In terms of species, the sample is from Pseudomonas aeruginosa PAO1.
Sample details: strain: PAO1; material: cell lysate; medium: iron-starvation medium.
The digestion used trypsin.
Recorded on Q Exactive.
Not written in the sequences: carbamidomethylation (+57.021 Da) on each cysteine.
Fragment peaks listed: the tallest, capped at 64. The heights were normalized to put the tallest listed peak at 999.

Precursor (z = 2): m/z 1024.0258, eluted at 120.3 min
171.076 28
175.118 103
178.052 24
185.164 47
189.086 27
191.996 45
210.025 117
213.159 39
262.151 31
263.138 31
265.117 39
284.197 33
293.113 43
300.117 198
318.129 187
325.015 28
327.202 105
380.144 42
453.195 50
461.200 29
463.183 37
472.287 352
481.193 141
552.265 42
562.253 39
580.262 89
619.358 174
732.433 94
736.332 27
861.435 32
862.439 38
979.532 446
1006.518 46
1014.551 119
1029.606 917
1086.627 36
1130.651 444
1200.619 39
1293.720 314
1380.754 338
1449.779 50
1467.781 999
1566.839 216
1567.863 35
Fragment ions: y1 +R = 175.118; y2 +S = 262.151; y4 +PI = 472.287; y5 +F = 619.358; y6 +L = 732.433; y9 +PSL = 1029.606; y10 +T = 1130.651; y11 +Y = 1293.720; y12 +S = 1380.754; y13 +S = 1467.781; y14 +V = 1566.839; b2 +TS = 189.086; b3 +E = 318.129; b4 +Y = 481.193; b5 +V = 580.262; y13-18 = 1449.779; b2-18 = 171.076; b3-18 = 300.117; b4-18 = 463.183; b5-18 = 562.253; a4 = 453.195; a5 = 552.265; internal-YV = 263.138; internal-YT = 265.117; internal-EY = 293.113; internal-SEY = 380.144
Possible sequences:
* TSEYVSSYTPSLLFPISR [confident, 99%]
Formula: C94H143N21O30
Backbone bonds with an ion: 13 of 17
From protein: NADPH-dependent 7-cyano-7-deazaguanine reductase (queF, Q9I037)
Location: 13-30
Organism: Pseudomonas aeruginosa
Order not shown by the fragments: T1-S2, P10-L12, P15-I16